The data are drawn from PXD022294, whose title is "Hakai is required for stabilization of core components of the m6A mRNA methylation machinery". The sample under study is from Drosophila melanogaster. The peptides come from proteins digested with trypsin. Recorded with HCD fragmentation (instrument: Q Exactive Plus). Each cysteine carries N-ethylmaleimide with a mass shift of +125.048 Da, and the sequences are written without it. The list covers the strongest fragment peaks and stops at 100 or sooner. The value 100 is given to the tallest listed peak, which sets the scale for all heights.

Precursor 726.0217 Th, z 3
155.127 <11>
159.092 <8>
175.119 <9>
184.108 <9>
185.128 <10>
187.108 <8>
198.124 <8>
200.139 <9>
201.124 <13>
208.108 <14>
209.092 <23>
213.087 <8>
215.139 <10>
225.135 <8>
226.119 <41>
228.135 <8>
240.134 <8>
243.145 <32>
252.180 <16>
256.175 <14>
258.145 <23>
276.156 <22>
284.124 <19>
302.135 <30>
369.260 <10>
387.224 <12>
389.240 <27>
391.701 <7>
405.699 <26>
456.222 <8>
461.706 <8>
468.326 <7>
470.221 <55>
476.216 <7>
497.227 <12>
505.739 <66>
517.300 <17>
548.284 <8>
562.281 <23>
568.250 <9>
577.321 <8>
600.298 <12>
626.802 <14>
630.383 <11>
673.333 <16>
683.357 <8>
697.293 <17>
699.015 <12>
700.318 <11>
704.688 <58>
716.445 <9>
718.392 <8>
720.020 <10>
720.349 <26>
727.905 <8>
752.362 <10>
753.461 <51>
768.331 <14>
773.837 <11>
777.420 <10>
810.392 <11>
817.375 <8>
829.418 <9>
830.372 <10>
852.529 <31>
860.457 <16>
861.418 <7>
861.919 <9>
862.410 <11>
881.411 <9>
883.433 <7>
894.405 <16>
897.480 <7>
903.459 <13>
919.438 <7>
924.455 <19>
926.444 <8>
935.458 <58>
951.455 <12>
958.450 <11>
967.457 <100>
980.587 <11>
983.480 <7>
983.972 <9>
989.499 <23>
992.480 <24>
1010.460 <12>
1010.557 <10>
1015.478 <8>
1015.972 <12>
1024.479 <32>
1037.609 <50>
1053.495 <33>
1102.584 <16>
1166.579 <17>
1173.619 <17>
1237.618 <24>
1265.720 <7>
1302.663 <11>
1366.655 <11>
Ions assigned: 276.156 y2 +EK | 389.240 y3 +L | 517.300 y4 +Q | 630.383 y5 +L | 777.420 y6 +M(+15.99) | 924.455 y7 +M(+15.99) | 1053.495 y8 +E | 1166.579 y9 +I | 1237.618 y10 +A | 1366.655 y11 +E | 752.362 y12^2+ +H | 861.418 y14^2+ +AF | 967.457 y16^2+ +PD | 1024.479 y17^2+ +N | 243.145 b2 +KN | 673.333 b6 | 810.392 b7 +H | 405.699 b7^2+ | 470.221 b8^2+ +E | 505.739 b9^2+ +A | 562.281 b10^2+ +I | 626.802 b11^2+ +E | 700.318 b12^2+ +M(+15.99) | 773.837 b13^2+ +M(+15.99) | 894.405 b15^2+ +LQ | 1015.478 b17^2+ +LE | 258.145 y2-H2O | 860.457 y7-CH4SO | 989.499 y8-CH4SO | 1102.584 y9-CH4SO | 1173.619 y10-CH4SO | 1302.663 y11-CH4SO | 829.418 y14-CH4SO^2+ | 935.458 y16-CH4SO^2+ | 958.450 y16-H2O^2+ | 992.480 y17-CH4SO^2+ | 1015.972 y17-NH3^2+ | 225.135 b2-H2O | 226.119 b2-NH3 | 461.706 b8-NH3^2+ | 497.227 b9-NH3^2+ | 704.688 p-CH4SO^3+ | 720.020 p-H2O^3+ | 720.349 p-NH3^3+ | 185.128 internal-AI | 213.087 internal-PD | 284.124 internal-PDA | 568.250 internal-PDAFH | 697.293 internal-PDAFHE | 861.919 y14^2+ iso1
Top candidate: KNPDAFHEAIEM(+15.99)M(+15.99)LQLEK (firm)
Mods: oxidation on M12 and oxidation on M13
Molecular formula: C94H150N24O31S2
Monoisotopic mass: 2175.0340 Da
Intensity explained: 64%
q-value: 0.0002
Observed mass: 2175.043 Da
Residues the ladder does not order: P3-D4, A5-F6